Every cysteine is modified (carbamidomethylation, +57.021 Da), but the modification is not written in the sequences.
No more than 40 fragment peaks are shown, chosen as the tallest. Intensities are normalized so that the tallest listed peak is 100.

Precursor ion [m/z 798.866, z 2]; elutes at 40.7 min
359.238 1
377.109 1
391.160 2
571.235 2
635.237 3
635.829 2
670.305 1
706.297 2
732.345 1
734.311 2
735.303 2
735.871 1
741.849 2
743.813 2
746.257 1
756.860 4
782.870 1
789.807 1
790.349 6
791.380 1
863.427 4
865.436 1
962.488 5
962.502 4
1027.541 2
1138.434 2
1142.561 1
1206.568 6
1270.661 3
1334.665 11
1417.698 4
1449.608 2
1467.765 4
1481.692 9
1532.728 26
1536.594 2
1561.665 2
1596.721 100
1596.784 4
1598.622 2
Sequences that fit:
  DM[+15.9949]KDEVEEM[+15.9949]VLAR (99%)
Molecular formula: C64H109N17O26S2 | Calculated mass: 1595.7171 Da | Intensity explained: 69% | Observed mass: 1595.717 Da
Identified fragments: {"p+": 1596.721, "y11+": 1334.665, "y12+": 1481.692, "p-NH3++": 790.349, "y10+": 1206.568, "y7+": 863.427, "y8+": 962.502, "y12-CH4SO+": 1417.698, "y11-CH4SO+": 1270.661, "b5+": 635.237, "y9-CH4SO+": 1027.541, "b6+": 734.311, "b3+": 391.160, "b5-CH4SO+": 571.235, "b6-CH4SO+": 670.305, "y3+": 359.238, "y12-H2O++": 732.345}

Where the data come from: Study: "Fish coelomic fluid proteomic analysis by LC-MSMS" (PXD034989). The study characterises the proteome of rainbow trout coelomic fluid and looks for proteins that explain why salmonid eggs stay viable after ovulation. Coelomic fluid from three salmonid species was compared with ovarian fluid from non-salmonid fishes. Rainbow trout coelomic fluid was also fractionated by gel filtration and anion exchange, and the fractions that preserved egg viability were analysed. Enzyme: trypsin. Measurements were performed with timsTOF Pro as the instrument.